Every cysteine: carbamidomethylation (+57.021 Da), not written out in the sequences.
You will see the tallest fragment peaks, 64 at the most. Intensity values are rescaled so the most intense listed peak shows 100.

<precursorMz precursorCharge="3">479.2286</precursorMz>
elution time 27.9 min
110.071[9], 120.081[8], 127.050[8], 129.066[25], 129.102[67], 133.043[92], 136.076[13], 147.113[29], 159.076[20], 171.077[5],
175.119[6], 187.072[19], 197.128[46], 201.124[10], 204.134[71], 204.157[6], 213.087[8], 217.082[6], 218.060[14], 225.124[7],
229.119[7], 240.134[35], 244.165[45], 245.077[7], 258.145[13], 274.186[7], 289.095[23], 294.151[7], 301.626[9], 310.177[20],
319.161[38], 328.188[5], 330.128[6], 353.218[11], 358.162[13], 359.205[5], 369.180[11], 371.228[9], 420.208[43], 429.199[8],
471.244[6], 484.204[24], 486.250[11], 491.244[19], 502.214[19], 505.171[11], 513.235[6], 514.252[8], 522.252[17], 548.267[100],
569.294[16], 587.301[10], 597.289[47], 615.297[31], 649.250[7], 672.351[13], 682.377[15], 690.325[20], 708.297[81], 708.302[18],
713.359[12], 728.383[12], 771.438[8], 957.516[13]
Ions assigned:
mz,ion
147.113,y1
204.134,y2
319.161,y3
420.208,y4
491.244,y5
548.267,y6
708.297,y7
258.145,b2
502.214,b4
615.297,b5
728.383,b6
129.102,y1-H2O
240.134,b2-H2O
369.180,b3-H2O
484.204,b4-H2O
597.289,b5-H2O
587.301,a5
129.066,int. GA
201.124,int. DL-CO
217.082,int. TD
218.060,int. CG
229.119,int. DL
245.077,int. ED
289.095,int. CGA
358.162,int. EDL
471.244,int. EDLL
133.043,C(cam) immonium
Leading candidate: EKEDLLCGATDGK
Probability correct: 99%
Matched intensity: 65%
Bond coverage: 10 of 12
Protein: Cation-independent mannose-6-phosphate receptor (IGF2R, P11717)
Organism: Homo sapiens

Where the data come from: Sample source (organism): Homo sapiens. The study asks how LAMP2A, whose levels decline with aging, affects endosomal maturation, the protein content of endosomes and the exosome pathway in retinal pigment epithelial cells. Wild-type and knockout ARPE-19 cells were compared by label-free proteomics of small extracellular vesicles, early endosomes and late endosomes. The sample: strain: ARPE-19; material: late endosomes; genotype: wild type. Proteolytic enzyme: trypsin. Spectrometer: Q Exactive HF.